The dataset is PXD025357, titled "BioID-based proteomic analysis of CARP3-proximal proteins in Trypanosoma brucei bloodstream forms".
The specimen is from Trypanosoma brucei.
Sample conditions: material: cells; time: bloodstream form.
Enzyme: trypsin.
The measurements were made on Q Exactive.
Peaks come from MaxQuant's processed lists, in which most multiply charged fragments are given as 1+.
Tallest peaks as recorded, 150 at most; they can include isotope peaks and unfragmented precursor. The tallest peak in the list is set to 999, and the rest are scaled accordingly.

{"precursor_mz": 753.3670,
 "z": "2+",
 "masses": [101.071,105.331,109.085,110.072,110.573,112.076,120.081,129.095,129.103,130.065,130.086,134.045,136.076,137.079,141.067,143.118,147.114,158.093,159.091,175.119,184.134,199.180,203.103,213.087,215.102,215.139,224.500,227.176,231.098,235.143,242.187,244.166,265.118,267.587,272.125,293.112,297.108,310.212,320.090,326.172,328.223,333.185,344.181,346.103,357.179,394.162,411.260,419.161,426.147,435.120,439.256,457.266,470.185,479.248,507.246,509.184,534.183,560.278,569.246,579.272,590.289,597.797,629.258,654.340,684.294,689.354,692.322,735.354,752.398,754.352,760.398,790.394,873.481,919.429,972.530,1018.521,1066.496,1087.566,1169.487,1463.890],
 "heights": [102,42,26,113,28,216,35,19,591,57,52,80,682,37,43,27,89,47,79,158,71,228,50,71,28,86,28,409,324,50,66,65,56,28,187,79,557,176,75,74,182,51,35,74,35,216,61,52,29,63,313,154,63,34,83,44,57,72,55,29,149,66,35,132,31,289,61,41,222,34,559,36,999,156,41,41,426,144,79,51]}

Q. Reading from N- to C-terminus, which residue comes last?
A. The residue is arginine (R).

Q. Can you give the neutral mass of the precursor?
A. It comes to 1504.719 Da, via (m/z − 1.00728) × 2.

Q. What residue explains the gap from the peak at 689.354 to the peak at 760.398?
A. A residue mass of 71.037, that of alanine (A), matches the observed gap of 71.044.

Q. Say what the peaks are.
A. 175.12 y1, 333.19 y3, 590.29 y5, 689.35 y6, 760.40 y7, 873.48 y8, 972.53 y9, 1087.57 y10, 215.10 b2, 272.13 b3, 419.16 b4, 534.18 b5, 158.09 y1-NH3, 470.19 b5-CH4SO, 320.09 internal-DGM[Oxidation], 357.18 internal-VQE, 435.12 internal-DGM[Oxidation]D, 101.07 Q immonium

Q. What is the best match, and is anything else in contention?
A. VDGM[Oxidation]DVLAVQEGTR
Confidence: secure, 99%